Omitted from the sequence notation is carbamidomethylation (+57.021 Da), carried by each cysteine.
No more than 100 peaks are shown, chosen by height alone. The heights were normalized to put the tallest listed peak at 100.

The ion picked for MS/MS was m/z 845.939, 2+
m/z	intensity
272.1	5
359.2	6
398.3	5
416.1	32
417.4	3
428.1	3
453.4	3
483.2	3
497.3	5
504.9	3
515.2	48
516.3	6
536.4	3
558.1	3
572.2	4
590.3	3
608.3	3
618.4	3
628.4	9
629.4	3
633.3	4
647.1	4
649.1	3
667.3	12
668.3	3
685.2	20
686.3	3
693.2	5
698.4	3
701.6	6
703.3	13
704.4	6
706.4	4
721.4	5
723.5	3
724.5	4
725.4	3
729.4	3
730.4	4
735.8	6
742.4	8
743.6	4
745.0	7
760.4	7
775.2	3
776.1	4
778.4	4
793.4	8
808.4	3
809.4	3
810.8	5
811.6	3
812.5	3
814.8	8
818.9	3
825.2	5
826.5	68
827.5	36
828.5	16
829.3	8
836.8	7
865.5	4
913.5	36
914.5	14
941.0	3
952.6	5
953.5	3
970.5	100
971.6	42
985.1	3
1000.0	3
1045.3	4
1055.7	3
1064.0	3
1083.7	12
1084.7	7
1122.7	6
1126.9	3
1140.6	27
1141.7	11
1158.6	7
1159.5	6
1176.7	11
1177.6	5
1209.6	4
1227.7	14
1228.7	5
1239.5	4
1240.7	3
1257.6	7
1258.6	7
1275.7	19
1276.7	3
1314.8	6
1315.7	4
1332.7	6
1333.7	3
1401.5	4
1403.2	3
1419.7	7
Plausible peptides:
- TTSSSSGLGSPTIVGSPR - 0.99
Modifications: none
Share of listed intensity explained: 69%
Bonds covered: 12 of 17
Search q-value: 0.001
Protein: Myeloid associated differentiation marker (MYADM, J9NYK7)
Location: 13-30
Residues the ladder does not order: T1-S5, P17-R18
Peak labels: 398.3 -> y4-H2O, 416.1 -> y4, 497.3 -> y5-H2O, 515.2 -> y5, 516.3 -> y5 13C, 590.3 -> b7-H2O, 608.3 -> b7, 628.4 -> y6, 629.4 -> y6 13C, 703.3 -> b8-H2O, 704.4 -> b8-H2O 13C, 721.4 -> b8, 729.4 -> y7, 760.4 -> b9-H2O, 778.4 -> b9, 826.5 -> y8, 827.5 -> y8 13C, 865.5 -> b10, 913.5 -> y9, 914.5 -> y9 13C, 970.5 -> y10, 971.6 -> y10 13C, 1083.7 -> y11, 1084.7 -> y11 13C, 1122.7 -> y12-H2O, 1140.6 -> y12, 1141.7 -> y12 13C, 1158.6 -> b13-H2O, 1159.5 -> b13-H2O 13C, 1176.7 -> b13, 1177.6 -> b13 13C, 1209.6 -> y13-H2O, 1227.7 -> y13, 1228.7 -> y13 13C, 1257.6 -> b14-H2O, 1258.6 -> b14-H2O 13C, 1275.7 -> b14, 1276.7 -> b14 13C, 1332.7 -> b15, 1333.7 -> b15 13C, 1419.7 -> b16

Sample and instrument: In terms of species, the sample is from Canis lupus familiaris. Sample details: strain: MDCK; material: extracellular vesicles from conditioned medium; medium: MEM with 5% exosome-depleted FBS; extract: ultracentrifugation pellet, tryptic digest. Proteins were proteolysed with trypsin. Instrument used: LTQ Orbitrap Elite. The fragment scans are low resolution (about ±0.5 m/z).